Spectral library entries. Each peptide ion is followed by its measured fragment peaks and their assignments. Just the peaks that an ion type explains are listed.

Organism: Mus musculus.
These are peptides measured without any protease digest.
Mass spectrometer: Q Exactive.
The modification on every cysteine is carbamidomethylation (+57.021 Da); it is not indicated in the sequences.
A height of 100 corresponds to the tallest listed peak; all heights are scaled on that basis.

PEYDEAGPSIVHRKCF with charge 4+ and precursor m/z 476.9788
102.055 12 imm(E)
110.071 8 imm(H)
120.081 22 imm(F)
127.086 7 internal GP-CO
136.076 12 imm(Y)
155.082 6 internal GP
173.128 6 internal SI-CO
185.092 4 internal PS
199.107 6 a_2
201.123 4 internal SI
227.102 16 b_2
242.113 3 internal GPS
326.116 4 y_2
390.167 7 b_3
505.193 26 b_4
606.237 5 a_5
610.309 7 y_4
616.222 4 b_5-H2O
634.234 40 b_5
747.368 23 y_5
846.437 28 y_6
959.524 15 y_7
1028.538 4 y_8-H2O
1046.557 47 y_8
1125.593 5 y_9-H2O
1143.608 100 y_9
1200.630 71 y_10
1271.665 14 y_11
ID confidence: firm